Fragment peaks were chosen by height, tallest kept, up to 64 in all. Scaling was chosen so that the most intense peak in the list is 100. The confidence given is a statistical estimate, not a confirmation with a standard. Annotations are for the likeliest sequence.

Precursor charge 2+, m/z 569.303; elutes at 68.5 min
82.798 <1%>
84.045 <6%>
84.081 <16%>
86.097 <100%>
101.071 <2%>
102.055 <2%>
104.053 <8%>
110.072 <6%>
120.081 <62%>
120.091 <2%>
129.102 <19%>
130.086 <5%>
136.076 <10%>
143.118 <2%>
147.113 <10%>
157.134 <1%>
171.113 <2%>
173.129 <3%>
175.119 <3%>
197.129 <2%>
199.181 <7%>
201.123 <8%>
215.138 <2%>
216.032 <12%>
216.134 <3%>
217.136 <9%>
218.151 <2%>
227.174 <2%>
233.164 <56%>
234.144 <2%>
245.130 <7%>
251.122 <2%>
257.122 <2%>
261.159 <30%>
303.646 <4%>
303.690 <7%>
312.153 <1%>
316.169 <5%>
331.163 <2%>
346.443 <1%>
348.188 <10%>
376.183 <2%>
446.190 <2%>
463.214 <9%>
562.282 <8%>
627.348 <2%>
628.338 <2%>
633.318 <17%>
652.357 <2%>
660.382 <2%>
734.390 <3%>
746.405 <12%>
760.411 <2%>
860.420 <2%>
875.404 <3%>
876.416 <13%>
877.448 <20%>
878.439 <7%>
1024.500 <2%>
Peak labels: y(1) +K at 147.113 | y(2) +S at 234.144 | y(3) +N at 348.188 | y(4) +D at 463.214 | y(5) +V at 562.282 | y(6) +A at 633.318 | y(7) +L at 746.405 | y(8) +M at 877.448 | y(9) +F at 1024.500 | b(2) +LF at 261.159 | y(1)-H2O at 129.102 | y(1)-NH3 at 130.086 | y(2)-H2O at 216.134 | y(3)-NH3 at 331.163 | y(4)-NH3 at 446.190 | y(8)-NH3 at 860.420 | a(2) at 233.164 | int(AV-CO) at 143.118 | int(AV) at 171.113 | int(ML-CO) at 217.136 | int(ML) at 245.130 | int(MLA) at 316.169 | immonium K-NH3 at 84.081 | immonium L/I at 86.097 | immonium M at 104.053 | immonium F at 120.081
Candidates:
  LFMLAVDNSK - 99%
Modified residues: none | Monoisotopic mass: 1136.5900 Da | Matched intensity: 78% | Organism: Streptococcus mutans | Order not fixed by the main ion series: none

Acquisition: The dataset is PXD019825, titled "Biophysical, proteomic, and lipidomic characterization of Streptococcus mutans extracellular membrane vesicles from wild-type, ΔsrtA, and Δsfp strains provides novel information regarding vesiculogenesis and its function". This one is from Streptococcus mutans serotype C. Experimental condition: material: cytoplasmic membrane; medium: Terleckyj defined medium; genotype: wild type. Proteolysis was carried out with trypsin. The mass spectrometer used for acquisition was Q Exactive HF.